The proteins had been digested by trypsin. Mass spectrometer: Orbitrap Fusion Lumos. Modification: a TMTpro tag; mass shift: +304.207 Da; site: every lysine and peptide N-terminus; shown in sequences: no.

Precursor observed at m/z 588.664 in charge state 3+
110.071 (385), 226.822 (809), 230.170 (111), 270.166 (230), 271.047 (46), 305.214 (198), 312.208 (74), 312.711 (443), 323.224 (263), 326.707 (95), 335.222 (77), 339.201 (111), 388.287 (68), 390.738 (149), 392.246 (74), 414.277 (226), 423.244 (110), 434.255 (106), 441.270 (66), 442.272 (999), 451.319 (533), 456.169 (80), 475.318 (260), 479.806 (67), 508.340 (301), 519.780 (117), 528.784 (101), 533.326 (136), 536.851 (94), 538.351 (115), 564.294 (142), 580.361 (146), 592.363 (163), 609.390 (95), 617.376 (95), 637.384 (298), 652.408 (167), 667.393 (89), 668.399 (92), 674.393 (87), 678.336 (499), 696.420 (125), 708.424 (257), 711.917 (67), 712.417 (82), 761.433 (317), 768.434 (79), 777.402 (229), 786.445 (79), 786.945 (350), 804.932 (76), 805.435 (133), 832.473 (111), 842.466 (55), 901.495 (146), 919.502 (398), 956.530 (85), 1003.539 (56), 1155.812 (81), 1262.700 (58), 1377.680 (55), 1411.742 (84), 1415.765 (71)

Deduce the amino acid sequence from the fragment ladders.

The precursor ion at m/z 588.664 carries charge 3+, so its neutral mass is 1762.970 Da.

y ions: C-terminus first, starting mass water plus a proton (19.018):
y1 451.319: +432.301 = K(+304.21)
y2 508.340: +57.021 = G
y3 637.384: +129.044 = E
y4 708.424: +71.040 = A
y(n) 1003.539: +295.115 = an open gap
Last y ion to MH+: 760.44 = an open gap

From a start of one proton (1.007), the b ions read from the N-terminal end:
b1 434.255: +433.248 = a gap consistent with E, after taking off the terminal +304.21
b2 533.326: +99.071 = V
b4 761.433: +228.107 = possibly D + L/I, or E + V, or M + P (order not shown)
b5 832.473: +71.040 = A
b6 919.502: +87.029 = S

Between the cleavages of b 919.502 and y 708.424, by the precursor mass: 137.06 = H

Combined: <gap 433.248>V<gap 228.107>ASHAEGK. These steps give only the mass of each gap.

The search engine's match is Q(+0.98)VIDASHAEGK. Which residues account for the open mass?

(+304.21)-Q(+0.98) weighs 433.250, for the gap of 433.248.
ID weighs 228.111, for the gap of 228.107.
The peptide's calculated mass is 1762.971 Da.

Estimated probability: 99%
Marked peaks:
mz,ion
451.32,y1
508.34,y2
637.38,y3
708.42,y4
423.24,y5(2+)
1003.54,y7
434.26,b1
533.33,b2
761.43,b4
832.47,b5
919.50,b6
528.78,b7(2+)
901.50,b6-H2O
519.78,b7-H2O(2+)
110.07,immonium H
305.21,whole tag